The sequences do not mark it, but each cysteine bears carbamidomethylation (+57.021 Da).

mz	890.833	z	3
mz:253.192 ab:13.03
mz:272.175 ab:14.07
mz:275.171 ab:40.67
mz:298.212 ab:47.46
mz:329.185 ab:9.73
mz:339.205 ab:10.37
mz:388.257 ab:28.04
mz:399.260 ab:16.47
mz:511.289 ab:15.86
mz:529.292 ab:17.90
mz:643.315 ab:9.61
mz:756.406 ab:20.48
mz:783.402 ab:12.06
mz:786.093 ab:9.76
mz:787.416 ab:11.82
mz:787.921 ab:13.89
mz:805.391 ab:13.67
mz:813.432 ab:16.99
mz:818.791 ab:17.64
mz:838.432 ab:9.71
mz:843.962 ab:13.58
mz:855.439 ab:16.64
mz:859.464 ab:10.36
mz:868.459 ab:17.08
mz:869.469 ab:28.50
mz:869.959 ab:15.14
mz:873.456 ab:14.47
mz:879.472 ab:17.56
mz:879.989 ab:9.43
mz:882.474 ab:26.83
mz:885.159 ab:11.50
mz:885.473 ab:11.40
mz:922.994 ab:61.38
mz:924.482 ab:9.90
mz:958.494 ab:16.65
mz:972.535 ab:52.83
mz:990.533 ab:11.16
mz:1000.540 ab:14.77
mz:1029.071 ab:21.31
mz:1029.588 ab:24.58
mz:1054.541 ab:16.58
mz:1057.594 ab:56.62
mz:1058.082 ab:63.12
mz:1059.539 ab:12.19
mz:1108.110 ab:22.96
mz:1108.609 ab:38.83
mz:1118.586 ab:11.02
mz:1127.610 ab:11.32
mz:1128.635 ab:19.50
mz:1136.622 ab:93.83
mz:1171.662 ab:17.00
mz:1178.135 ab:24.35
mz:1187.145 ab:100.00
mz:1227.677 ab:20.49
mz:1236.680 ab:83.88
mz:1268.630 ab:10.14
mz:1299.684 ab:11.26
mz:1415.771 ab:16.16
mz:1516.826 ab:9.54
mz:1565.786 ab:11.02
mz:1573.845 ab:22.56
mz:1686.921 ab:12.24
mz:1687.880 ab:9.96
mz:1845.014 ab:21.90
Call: VVVTGTGLVSALGTGTEKNWQALIAGK
Certainty: 99%
Could also be: none in contention
Chemical formula: C119H200N32O37 | Intensity explained: 61% | Bond coverage: 16 of 26 | Precursor neutral mass: 2669.477 Da | Residues whose order the peaks leave open: G15-E17, K18-L23, A25-K27
Matched peaks:
mz:253.192 ab:13.03 ?
mz:272.175 ab:14.07 ?
mz:275.171 ab:40.67 y3
mz:298.212 ab:47.46 b3
mz:329.185 ab:9.73 internal GTGL
mz:339.205 ab:10.37 ?
mz:388.257 ab:28.04 y4
mz:399.260 ab:16.47 b4
mz:511.289 ab:15.86 ?
mz:529.292 ab:17.90 ?
mz:643.315 ab:9.61 ?
mz:756.406 ab:20.48 ?
mz:783.402 ab:12.06 ?
mz:786.093 ab:9.76 ?
mz:787.416 ab:11.82 y15^2
mz:787.921 ab:13.89 y15^2+i
mz:805.391 ab:13.67 ?
mz:813.432 ab:16.99 ?
mz:818.791 ab:17.64 ?
mz:838.432 ab:9.71 ?
mz:843.962 ab:13.58 y16^2
mz:855.439 ab:16.64 ?
mz:859.464 ab:10.36 ?
mz:868.459 ab:17.08 ?
mz:869.469 ab:28.50 ?
mz:869.959 ab:15.14 ?
mz:873.456 ab:14.47 ?
mz:879.472 ab:17.56 y17^2
mz:879.989 ab:9.43 ?
mz:882.474 ab:26.83 ?
mz:885.159 ab:11.50 precursor-17^3
mz:885.473 ab:11.40 ?
mz:922.994 ab:61.38 y18^2
mz:924.482 ab:9.90 ?
mz:958.494 ab:16.65 ?
mz:972.535 ab:52.83 y19^2
mz:990.533 ab:11.16 ?
mz:1000.540 ab:14.77 ?
mz:1029.071 ab:21.31 y20^2
mz:1029.588 ab:24.58 ?
mz:1054.541 ab:16.58 ?
mz:1057.594 ab:56.62 y21^2
mz:1058.082 ab:63.12 ?
mz:1059.539 ab:12.19 ?
mz:1108.110 ab:22.96 y22^2
mz:1108.609 ab:38.83 y22^2+i
mz:1118.586 ab:11.02 ?
mz:1127.610 ab:11.32 y23-18^2
mz:1128.635 ab:19.50 y10
mz:1136.622 ab:93.83 y23^2
mz:1171.662 ab:17.00 ?
mz:1178.135 ab:24.35 y24-18^2
mz:1187.145 ab:100.00 y24^2
mz:1227.677 ab:20.49 y25-18^2
mz:1236.680 ab:83.88 y25^2
mz:1268.630 ab:10.14 ?
mz:1299.684 ab:11.26 ?
mz:1415.771 ab:16.16 y13
mz:1516.826 ab:9.54 y14
mz:1565.786 ab:11.02 ?
mz:1573.845 ab:22.56 y15
mz:1686.921 ab:12.24 y16
mz:1687.880 ab:9.96 ?
mz:1845.014 ab:21.90 y18

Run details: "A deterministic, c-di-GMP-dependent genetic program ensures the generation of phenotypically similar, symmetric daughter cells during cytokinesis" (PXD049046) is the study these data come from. Source species: Myxococcus xanthus. Cells with biotin 100 µM and cephalexin 35 µg/ml for 4 h; RIPA lysis, streptavidin bead enrichment, on-bead trypsin digest, C18 desalting; nanoLC C18 40 min gradient, Orbitrap Exploris 480, data-dependent acquisition. Sample conditions: material: cells; treatment: biotin 100 µM and cephalexin 35 µg/ml; time: 4 h; medium: 1% CTT liquid medium; extract: streptavidin enrichment of biotinylated proteins, on-bead tryptic digest. Proteins were subjected to digestion with trypsin. Mass spectrometer: Orbitrap Exploris 480. Fragmentation method: HCD.